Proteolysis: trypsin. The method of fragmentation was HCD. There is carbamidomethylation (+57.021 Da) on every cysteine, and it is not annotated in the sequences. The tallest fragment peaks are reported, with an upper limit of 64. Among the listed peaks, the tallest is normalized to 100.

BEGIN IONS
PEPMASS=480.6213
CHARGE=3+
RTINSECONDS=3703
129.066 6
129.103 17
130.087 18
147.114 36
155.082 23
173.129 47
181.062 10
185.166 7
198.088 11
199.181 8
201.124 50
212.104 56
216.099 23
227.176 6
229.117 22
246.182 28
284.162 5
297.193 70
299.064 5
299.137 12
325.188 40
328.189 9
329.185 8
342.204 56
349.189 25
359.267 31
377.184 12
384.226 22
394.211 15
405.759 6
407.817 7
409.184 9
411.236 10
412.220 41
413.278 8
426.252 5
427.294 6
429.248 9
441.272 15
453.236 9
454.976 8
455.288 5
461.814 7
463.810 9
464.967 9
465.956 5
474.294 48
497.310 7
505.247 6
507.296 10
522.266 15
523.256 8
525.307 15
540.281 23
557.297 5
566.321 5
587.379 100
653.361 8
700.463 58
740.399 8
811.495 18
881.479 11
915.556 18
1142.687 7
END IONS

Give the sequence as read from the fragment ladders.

The precursor sits at m/z 480.6213 with charge 3+, so the neutral mass is 1438.842 Da.

From a start of water plus a proton (19.018), the y ions read from the C-terminal end:
y1 147.114: +128.096 = K
y2 246.182: +99.068 = V
y3 359.267: +113.085 = L/I
y4 474.294: +115.027 = D
y5 587.379: +113.085 = L/I
y6 700.463: +113.084 = L/I
y8 915.556: +215.093 = possibly N + T, or Q + S (order not shown)
y(n) 1142.687: +227.131 = possibly A + R, or L/I + N, or Q + V (order not shown)
Intact peptide (MH+) less the final y ion: 297.16 = a gap (residues unknown)

b ladder, read from the N-terminal end, beginning with a proton (1.007):
b2 201.124: +200.117 = possibly L/I + S, or T + V (order not shown)
b(n) 412.220: +211.096 = possibly N + P (order not shown)
b(n) 525.307: +113.087 = L/I
b(n) 740.399: +215.092 = possibly N + T, or Q + S (order not shown)

b 201.124 plus y 1142.687 differs from the neutral mass plus two protons by 97.05 = P
b 412.220 plus y 1142.687 differs from the neutral mass plus two protons by 114.05 = perhaps N, or G + G

Putting the steps together: {200.117}P{114.05}L{215.092}LLDLVK. This is not a full sequence. L is written for L/I.

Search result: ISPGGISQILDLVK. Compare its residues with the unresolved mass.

200.117: IS, 200.116 by calculation
114.05: GG, 114.043 by calculation
215.092: SQ, 215.091 by calculation
Whole peptide: calculated 1438.840 Da, measured 1438.842.

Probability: 99%
What each peak is: 129.103 y1-H2O, 130.087 y1-NH3, 147.114 y1, 155.082 internal PG, 173.129 a2, 198.088 internal SQ-H2O, 199.181 internal IL-CO, 201.124 b2, 212.104 internal PGG, 216.099 internal SQ, 227.176 internal IL, 246.182 y2, 299.137 internal SPGG, 325.188 internal PGGI, 328.189 internal DLV, 329.185 internal ISQ, 342.204 internal ILD, 359.267 y3, 384.226 a5, 394.211 b5-H2O, 405.759 y7-H2O²⁺, 412.220 b5, 441.272 internal LDLV, 455.288 internal ILDL, 474.294 y4, 497.310 a6, 507.296 b6-H2O, 525.307 b6, 540.281 internal PGGISQ, 587.379 y5, 700.463 y6, 740.399 b8, 811.495 y7-NH3, 915.556 y8, 1142.687 y11